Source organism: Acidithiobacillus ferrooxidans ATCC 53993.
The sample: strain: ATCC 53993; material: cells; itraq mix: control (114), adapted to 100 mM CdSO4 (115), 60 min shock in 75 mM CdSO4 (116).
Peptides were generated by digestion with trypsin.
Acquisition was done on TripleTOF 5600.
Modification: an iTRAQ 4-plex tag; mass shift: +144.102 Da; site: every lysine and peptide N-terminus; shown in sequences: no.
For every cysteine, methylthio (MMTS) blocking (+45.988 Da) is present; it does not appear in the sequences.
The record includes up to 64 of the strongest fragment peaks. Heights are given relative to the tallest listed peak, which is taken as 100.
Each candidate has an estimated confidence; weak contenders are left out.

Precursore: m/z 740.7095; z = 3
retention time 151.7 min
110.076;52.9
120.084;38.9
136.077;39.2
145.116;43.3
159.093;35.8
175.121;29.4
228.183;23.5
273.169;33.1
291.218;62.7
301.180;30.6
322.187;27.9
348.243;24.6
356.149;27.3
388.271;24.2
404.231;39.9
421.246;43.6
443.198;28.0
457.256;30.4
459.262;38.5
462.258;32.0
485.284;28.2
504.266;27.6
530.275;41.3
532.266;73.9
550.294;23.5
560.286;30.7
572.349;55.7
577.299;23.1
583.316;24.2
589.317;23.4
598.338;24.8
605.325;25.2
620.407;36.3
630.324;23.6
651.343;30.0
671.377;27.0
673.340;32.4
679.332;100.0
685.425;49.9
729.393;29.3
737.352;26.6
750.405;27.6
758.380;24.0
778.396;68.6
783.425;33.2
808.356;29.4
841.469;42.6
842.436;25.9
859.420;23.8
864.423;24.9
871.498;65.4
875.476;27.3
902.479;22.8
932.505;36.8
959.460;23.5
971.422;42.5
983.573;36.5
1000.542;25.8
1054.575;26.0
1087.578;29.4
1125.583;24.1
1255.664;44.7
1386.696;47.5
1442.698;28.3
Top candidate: QMQFVPEESEWIIGNLR
Match confidence: high, 99%
Modifications: only the fixed ones | Chemical formula: C97[13C]3H154N25[15N]O29S | Calculated monoisotopic mass: 2219.1167 Da | Intensity explained: 32% | Bonds covered: 12 of 16 | Source protein: Heteromeric transposase endonuclease subunit TnsA (DN052_08905, A0A2W1KMN0) | Protein positions: 156-172 | Protein's organism: Acidithiobacillus ferrooxidans | Measured neutral mass: 2219.107 Da | Order not fixed by the main ion series: M2-Q3, G14-L16
Peak assignments:
y1	175.121
y4	459.262
y5	572.349
y6	685.425
y7	871.498
y8	1000.542
y9	1087.578
y11 2+	673.340
y12	1442.698
b1	273.169
b3	532.266
b4	679.332
b5	778.396
a3	504.266
a5	750.405
imm. W	159.093